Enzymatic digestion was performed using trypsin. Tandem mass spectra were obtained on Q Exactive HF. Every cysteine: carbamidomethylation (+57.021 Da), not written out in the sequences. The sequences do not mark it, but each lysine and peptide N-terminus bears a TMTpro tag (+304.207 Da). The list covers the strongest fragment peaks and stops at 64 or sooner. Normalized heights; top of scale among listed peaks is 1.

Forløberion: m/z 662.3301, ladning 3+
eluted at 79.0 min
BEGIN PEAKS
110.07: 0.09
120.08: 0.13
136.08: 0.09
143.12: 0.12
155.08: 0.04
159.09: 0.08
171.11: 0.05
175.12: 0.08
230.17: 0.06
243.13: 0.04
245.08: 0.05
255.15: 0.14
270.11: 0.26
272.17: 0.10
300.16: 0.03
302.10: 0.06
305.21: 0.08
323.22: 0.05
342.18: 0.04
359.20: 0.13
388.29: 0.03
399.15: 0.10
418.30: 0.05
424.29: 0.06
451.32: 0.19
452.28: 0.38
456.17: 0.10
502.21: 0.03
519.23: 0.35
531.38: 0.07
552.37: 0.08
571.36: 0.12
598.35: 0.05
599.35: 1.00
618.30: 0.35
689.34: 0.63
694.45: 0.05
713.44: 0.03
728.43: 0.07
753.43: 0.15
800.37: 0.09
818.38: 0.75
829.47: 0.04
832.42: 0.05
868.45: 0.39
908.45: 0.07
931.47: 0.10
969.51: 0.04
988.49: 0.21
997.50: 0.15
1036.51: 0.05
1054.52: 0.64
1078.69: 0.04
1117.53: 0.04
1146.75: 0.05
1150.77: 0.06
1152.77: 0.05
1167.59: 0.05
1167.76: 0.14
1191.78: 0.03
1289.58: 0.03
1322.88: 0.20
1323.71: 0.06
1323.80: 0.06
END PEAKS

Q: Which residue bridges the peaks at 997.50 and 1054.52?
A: The two peaks differ by 57.02; this matches glycine (G), residue mass 57.02.

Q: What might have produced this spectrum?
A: FFPGDEGLEAVCSPR (confidence 99%)

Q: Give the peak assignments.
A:
ion	m/z
y1	175.12
y2	272.17
y3	359.20
y4	519.23
y5	618.30
y6	689.34
y7	818.38
y8	931.47
y9	988.49
y10	1117.53
y12	1289.58
b1	452.28
b2	599.35
b4	753.43
b5	868.45
b6	997.50
b7	1054.52
b8	1167.59
y2-17	255.15
y3-17	342.18
y4-17	502.21
y7-18	800.37
b7-18	1036.51
a1	424.29
a2	571.36
internal GL-28	143.12
internal PG	155.08
internal GL	171.11
internal LE	243.13
internal DE	245.08
internal PGD	270.11
internal EGL	300.16
internal GDE	302.10
internal PGDE	399.15
internal PGDEG	456.17
F immonium	120.08
tag ion	305.21

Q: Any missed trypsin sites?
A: It has none.

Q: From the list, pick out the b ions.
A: b1, b2, b4, b5, b6, b7 and b8.

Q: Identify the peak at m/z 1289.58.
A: The ion observed at m/z 1289.58 is y12. It represents the last 12 residues (GDEGLEAVCSPR), charge 1+.